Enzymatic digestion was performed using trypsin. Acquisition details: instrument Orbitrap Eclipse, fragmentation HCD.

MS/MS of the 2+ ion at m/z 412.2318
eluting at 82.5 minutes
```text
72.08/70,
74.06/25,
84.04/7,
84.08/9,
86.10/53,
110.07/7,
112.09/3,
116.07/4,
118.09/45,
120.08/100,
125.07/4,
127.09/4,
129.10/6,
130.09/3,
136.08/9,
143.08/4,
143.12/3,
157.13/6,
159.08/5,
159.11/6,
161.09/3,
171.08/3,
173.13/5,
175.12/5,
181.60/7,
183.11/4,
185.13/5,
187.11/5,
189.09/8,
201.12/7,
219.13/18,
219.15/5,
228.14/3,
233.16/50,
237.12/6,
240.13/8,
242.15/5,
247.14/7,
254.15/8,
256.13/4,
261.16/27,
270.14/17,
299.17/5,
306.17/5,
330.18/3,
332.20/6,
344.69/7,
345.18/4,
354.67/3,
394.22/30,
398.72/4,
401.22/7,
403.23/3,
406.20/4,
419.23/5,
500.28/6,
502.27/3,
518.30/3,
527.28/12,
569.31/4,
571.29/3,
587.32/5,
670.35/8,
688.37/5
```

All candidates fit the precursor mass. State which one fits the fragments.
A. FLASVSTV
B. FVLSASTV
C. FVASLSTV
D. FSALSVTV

Answer: A
b and y ion matches: 7 for A, 5 for B, 5 for C and 3 for D.

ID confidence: almost certain, 99%
Fragment annotation: 120.08 (immonium F), 72.08 (immonium V), 86.10 (immonium L/I), 233.16 (a2+), 118.09 (y1+), 261.16 (b2+), 74.06 (immonium T), 219.13 (y2+), 189.09 (internal ST), 401.22 (b4-H2O+), 201.12 (y2-H2O+), 159.11 (internal SV-CO), 157.13 (internal LA-CO), 500.28 (b5-H2O+), 332.20 (b3+), 159.08 (internal AS), 419.23 (b4+), 187.11 (internal SV), 688.37 (b7-H2O+), 587.32 (b6-H2O+), 185.13 (internal LA), 306.17 (y3+), 161.09 (internal ST-CO), 171.08 (internal ST-H2O), 518.30 (b5+), 403.23 (parent-H2O++)